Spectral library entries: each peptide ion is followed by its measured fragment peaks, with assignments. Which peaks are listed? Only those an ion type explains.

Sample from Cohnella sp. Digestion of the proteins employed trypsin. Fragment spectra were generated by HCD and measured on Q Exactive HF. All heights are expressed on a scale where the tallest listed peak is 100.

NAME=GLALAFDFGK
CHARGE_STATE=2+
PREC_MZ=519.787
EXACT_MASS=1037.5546
m/z	intensidade (%)	atribuição
120.081	22	F immonium
129.103	29	y1-H2O
130.086	10	y1-NH3
143.118	100	a2
147.113	11	y1
157.134	34	internal-LA-CO
171.113	84	b2
185.129	21	internal-LA
186.125	3	y2-H2O
204.135	16	y2
242.151	65	b3
256.166	4	internal-ALA
327.240	5	a4
334.140	10	internal-AFD
351.203	34	y3
355.234	3	b4
399.218	3	y7++
447.225	5	internal-LAFD
466.230	18	y4
482.264	4	y9-H2O++
613.299	32	y5
684.336	68	y6
797.419	34	y7
868.454	37	y8
Estimated probability: 99%

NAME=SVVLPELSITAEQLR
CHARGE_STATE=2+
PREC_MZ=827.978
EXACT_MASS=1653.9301
m/z	intensidade (%)	atribuição
101.072	4	Q immonium
102.056	6	E immonium
159.114	9	a2
175.120	11	y1
187.108	36	b2
199.109	5	internal-PE-CO
201.123	4	internal-LS
227.103	11	internal-PE
286.177	82	b3
340.187	10	internal-LPE
399.260	7	b4
616.342	5	y5
628.847	27	y11++
685.394	13	y12++
717.389	14	y6
830.478	8	y7
917.510	23	y8
1030.584	12	y9
1159.622	7	y10
1256.687	100	y11
1369.770	6	y12
Estimated probability: 99%

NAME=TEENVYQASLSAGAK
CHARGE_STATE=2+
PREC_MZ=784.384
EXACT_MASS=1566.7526
m/z	intensidade (%)	atribuição
129.102	7	y1-H2O
136.076	5	Y immonium
147.113	8	y1
186.124	6	internal-NV-CO
203.103	32	a2
213.088	5	b2-H2O
214.119	6	internal-NV
226.083	6	internal-EN-H2O
231.098	53	b2
244.093	18	internal-EN
259.093	5	internal-EE
275.171	9	y3
292.129	6	internal-YQ
325.152	4	internal-ENV-H2O
342.127	5	b3-H2O
343.162	12	internal-ENV
346.209	11	y4
360.140	19	b3
373.135	5	internal-EEN
433.240	19	y5
457.159	10	b4-NH3
474.182	24	b4
545.256	12	a5
546.326	7	y6
555.246	6	b5-H2O
556.229	10	b5-NH3
573.251	26	b5
633.360	25	y7
704.393	41	y8
775.868	4	precursor-NH3++
814.438	4	y9-H2O
815.425	11	y9-NH3
832.450	40	y9
995.515	100	y10
1094.583	18	y11
1208.622	11	y12
1337.661	9	y13
Estimated probability: 99%